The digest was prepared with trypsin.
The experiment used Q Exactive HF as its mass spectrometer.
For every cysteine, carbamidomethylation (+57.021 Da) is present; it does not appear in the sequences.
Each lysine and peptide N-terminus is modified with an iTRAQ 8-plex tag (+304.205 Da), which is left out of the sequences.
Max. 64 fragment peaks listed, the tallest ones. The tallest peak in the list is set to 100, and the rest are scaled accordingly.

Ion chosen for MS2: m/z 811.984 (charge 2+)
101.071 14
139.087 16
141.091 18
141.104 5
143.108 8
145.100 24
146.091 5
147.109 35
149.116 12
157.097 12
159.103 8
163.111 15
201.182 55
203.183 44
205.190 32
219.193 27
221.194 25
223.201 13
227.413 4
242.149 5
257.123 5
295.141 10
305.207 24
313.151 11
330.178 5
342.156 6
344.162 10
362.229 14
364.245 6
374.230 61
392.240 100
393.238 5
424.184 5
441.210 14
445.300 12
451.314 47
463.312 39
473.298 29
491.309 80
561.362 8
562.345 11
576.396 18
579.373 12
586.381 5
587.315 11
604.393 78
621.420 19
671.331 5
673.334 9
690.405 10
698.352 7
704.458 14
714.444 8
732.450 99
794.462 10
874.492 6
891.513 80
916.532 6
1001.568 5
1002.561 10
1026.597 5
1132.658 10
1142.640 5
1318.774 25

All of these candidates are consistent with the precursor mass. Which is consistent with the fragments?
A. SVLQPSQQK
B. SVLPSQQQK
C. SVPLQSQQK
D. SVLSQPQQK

Result: A, SVLQPSQQK.

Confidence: 99%
Annotated peaks: 101.07 (imm(Q)), 242.15 (int LQ), 257.12 (int QQ), 364.25 (a1), 392.24 (b1), 451.31 (y1), 463.31 (a2), 473.30 (b2-18), 491.31 (b2), 561.36 (y2-18), 562.35 (y2-17), 576.40 (a3), 579.37 (y2), 586.38 (b3-18), 604.39 (b3), 690.41 (y3-17), 704.46 (a4), 714.44 (b4-18), 732.45 (b4), 794.46 (y4), 874.49 (y5-17), 891.51 (y5), 916.53 (b6), 1001.57 (y6-18), 1132.66 (y7)